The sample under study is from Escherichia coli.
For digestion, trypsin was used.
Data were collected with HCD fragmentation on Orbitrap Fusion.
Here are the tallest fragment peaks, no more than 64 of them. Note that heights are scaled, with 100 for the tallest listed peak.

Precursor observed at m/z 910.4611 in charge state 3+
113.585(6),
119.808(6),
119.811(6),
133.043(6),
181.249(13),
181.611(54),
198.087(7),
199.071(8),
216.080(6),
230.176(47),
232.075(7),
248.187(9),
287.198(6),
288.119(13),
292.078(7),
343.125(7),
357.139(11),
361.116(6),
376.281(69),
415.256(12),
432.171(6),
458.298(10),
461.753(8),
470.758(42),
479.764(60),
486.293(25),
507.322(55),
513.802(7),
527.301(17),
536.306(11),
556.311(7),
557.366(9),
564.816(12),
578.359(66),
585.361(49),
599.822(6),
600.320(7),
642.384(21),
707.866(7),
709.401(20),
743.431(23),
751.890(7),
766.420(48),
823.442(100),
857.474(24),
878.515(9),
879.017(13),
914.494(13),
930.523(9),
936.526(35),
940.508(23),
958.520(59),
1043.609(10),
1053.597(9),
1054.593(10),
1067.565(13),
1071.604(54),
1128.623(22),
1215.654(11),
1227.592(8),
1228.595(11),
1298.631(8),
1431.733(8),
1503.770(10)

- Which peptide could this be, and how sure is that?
  (tmt)-GQAVGTNTIGSSEAC(cam)MLGGMAMK(tmt)
Confidence: 99%

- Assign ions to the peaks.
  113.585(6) ?,
119.808(6) ?,
119.811(6) ?,
133.043(6) immonium C(cam),
181.249(13) ?,
181.611(54) ?,
198.087(7) ?,
199.071(8) ?,
216.080(6) ?,
230.176(47) ?,
232.075(7) int. AC(cam),
248.187(9) ?,
287.198(6) b1,
288.119(13) int. SEA,
292.078(7) int. C(cam)M,
343.125(7) ?,
357.139(11) ?,
361.116(6) ?,
376.281(69) y1,
415.256(12) b2,
432.171(6) ?,
458.298(10) a3,
461.753(8) ?,
470.758(42) ?,
479.764(60) ?,
486.293(25) b3,
507.322(55) y2,
513.802(7) ?,
527.301(17) ?,
536.306(11) ?,
556.311(7) ?,
557.366(9) a4,
564.816(12) ?,
578.359(66) y3,
585.361(49) b4,
599.822(6) ?,
600.320(7) ?,
642.384(21) b5,
707.866(7) ?,
709.401(20) y4,
743.431(23) b6,
751.890(7) ?,
766.420(48) y5,
823.442(100) y6,
857.474(24) b7,
878.515(9) ?,
879.017(13) ?,
914.494(13) ?,
930.523(9) a8,
936.526(35) y7,
940.508(23) b8-H2O,
958.520(59) b8,
1043.609(10) a9,
1053.597(9) b9-H2O,
1054.593(10) b9-NH3,
1067.565(13) y8,
1071.604(54) b9,
1128.623(22) b10,
1215.654(11) b11,
1227.592(8) y9,
1228.595(11) y9 iso1,
1298.631(8) y10,
1431.733(8) b13,
1503.770(10) ?

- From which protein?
  Glutamate decarboxylase alpha (gadA, P58228), residues 116 to 138 (shared; other genes: 1).